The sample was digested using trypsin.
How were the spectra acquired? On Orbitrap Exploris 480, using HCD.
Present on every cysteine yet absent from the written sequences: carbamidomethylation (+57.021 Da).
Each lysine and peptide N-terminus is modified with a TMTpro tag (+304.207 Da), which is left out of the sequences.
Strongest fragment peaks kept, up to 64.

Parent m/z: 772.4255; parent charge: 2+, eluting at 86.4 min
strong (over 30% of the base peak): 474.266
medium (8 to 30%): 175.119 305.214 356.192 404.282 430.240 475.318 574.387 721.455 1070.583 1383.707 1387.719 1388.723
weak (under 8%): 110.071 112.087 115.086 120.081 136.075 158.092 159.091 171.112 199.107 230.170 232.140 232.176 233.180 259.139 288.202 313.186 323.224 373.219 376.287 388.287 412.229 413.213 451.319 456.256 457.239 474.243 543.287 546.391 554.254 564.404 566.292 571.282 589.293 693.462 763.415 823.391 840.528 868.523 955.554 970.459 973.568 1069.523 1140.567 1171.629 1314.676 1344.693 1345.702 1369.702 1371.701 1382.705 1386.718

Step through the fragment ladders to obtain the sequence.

The precursor ion at m/z 772.4255 carries charge 2+, so its neutral mass is 1542.836 Da.

y series (read from the C-terminus; start 19.018, water plus a proton):
y1 175.119: +156.101 = R
y3 373.219: +198.100 = possibly P + T (order not shown)
y4 474.266: +101.047 = T
y5 589.293: +115.027 = perhaps D
y7 823.391: +234.098 = possibly A + Y, or F + S, or H + P (order not shown)
y8 970.459: +147.068 = F
y9 1069.523: +99.064 = V
y10 1140.567: +71.044 = A
End of the y ladder to MH+: 403.28 = V with the terminal +304.21

Stepping through the b ions from the N-terminus, beginning from a proton (1.007):
b1 404.282: +403.275 = V with the terminal +304.21
b2 475.318: +71.036 = A
b3 574.387: +99.069 = V
b4 721.455: +147.068 = F
b5 868.523: +147.068 = F
b6 955.554: +87.031 = S
b7 1070.583: +115.029 = perhaps D
b8 1171.629: +101.046 = T
Between the last b ion and the whole peptide (MH+ - H2O): 354.20 = a gap, left open

What the steps support is VAVFFS(115.029 Da)T(198.100 Da)R; they leave the rest open.

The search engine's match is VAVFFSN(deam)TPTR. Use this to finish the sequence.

115.029: N(deam), 115.027 by calculation
198.100: PT, 198.100 by calculation
Total: 1542.837 Da calculated, 1542.836 Da from the precursor.

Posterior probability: 0.99
Annotated peaks: 175.119 y1; 373.219 y3; 474.266 y4; 589.293 y5; 823.391 y7; 970.459 y8; 1069.523 y9; 1140.567 y10; 404.282 b1; 475.318 b2; 574.387 b3; 721.455 b4; 868.523 b5; 955.554 b6; 1070.583 b7; 1171.629 b8; 158.092 y1-NH3; 259.139 y2-NH3; 356.192 y3-NH3; 456.256 y4-H2O; 457.239 y4-NH3; 571.282 y5-H2O; 376.287 a1; 546.391 a3; 693.462 a4; 840.528 a5; 763.415 prec-H2O(2+); 171.112 internal-AV; 199.107 internal-TP; 112.087 Imm-R-NH3; 120.081 Imm-F; 305.214 intact tag